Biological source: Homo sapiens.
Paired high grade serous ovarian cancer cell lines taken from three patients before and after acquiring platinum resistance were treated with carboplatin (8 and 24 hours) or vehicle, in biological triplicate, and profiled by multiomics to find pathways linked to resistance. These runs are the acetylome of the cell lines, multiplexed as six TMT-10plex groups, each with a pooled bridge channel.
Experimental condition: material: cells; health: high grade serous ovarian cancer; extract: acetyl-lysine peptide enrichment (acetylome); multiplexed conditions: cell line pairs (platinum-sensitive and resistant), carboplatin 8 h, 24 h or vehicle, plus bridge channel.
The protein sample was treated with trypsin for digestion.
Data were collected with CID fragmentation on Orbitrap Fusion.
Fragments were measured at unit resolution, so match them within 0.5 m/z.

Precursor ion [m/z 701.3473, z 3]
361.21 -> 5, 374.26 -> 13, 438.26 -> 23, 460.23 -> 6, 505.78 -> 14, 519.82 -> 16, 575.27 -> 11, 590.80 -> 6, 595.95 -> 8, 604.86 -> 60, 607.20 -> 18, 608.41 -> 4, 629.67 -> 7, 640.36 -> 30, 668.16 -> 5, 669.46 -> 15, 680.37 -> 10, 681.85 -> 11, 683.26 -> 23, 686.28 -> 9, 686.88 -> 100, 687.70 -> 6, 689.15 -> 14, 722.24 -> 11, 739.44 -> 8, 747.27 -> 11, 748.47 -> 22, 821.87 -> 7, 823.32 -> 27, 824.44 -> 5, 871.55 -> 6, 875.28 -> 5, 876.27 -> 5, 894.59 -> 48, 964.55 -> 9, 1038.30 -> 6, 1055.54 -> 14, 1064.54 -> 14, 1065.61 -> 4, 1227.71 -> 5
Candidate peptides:
- [TMT6plex]-HAHGDQYK[Acetyl]ATDFVADR | secure, 99%
Monoisotopic mass: 2101.0180 Da
Intensity explained: 66%
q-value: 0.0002
Assignments:
m/z 361.21: y3
m/z 460.23: y4
m/z 607.20: y5
m/z 722.24: y6
m/z 823.32: y7
m/z 894.59: y8
m/z 1064.54: y9
m/z 1227.71: y10
m/z 575.27: b3
m/z 747.27: b5
m/z 374.26: b5++
m/z 875.28: b6
m/z 1038.30: b7
m/z 519.82: b7++
m/z 604.86: b8++
m/z 640.36: b9++
m/z 748.47: b11++
m/z 821.87: b12++
m/z 871.55: b13++
m/z 964.55: b15++
m/z 876.27: y8-H2O
m/z 669.46: y11-H2O++
m/z 595.95: b8-H2O++
m/z 681.85: b10-H2O++
m/z 739.44: b11-H2O++
m/z 438.26: b2 or b6++
m/z 824.44: y7 isotope
m/z 1065.61: y9 isotope